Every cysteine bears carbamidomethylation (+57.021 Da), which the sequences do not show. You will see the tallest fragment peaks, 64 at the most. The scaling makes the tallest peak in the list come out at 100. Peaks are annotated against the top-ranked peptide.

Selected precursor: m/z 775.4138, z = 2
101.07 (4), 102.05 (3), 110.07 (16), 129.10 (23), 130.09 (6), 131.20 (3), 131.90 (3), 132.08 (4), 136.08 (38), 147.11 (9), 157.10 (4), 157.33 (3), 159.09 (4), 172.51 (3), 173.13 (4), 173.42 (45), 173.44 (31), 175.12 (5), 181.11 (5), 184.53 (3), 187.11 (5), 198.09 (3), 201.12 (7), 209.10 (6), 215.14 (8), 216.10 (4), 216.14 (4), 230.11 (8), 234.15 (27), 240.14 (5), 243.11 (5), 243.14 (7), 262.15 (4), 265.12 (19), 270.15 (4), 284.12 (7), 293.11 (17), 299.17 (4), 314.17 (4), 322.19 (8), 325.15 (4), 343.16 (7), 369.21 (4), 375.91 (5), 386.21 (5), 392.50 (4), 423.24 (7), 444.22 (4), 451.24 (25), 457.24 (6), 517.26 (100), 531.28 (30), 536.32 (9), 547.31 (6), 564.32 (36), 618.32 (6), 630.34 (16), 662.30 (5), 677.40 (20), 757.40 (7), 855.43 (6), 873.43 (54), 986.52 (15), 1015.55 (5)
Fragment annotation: 102.05 [imm(E)], 110.07 [imm(H)], 129.10 [y1-H2O], 130.09 [y1-NH3], 147.11 [y1], 215.14 [a2], 216.14 [y2-H2O], 234.15 [y2], 243.14 [b2], 314.17 [b3], 322.19 [internal AHL], 343.16 [internal PSAS], 423.24 [a4], 451.24 [b4], 531.28 [y5], 536.32 [a5], 564.32 [b5], 618.32 [y6], 677.40 [b6], 855.43 [y9-H2O], 873.43 [y9], 986.52 [y10]
Peptide candidates:
1. LEAHLIPSASPAESK: 99%
Precursor error: -1.1 ppm
Matched intensity: 43%
Bond coverage: 9 of 14
Cleavage: one end was not made by the enzyme

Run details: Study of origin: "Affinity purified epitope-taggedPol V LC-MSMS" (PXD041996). The sample material stems from Arabidopsis thaliana. Sample details: strain: T87 cell line; material: cultured cells; genotype: stably expressing 3xFLAG-10xHis-NRPE1 and GFP; extract: anti-FLAG affinity purified Pol V complex; medium: JPL3 medium. For digestion, trypsin was used. Peptides were fragmented with HCD and the spectra were recorded on Q Exactive.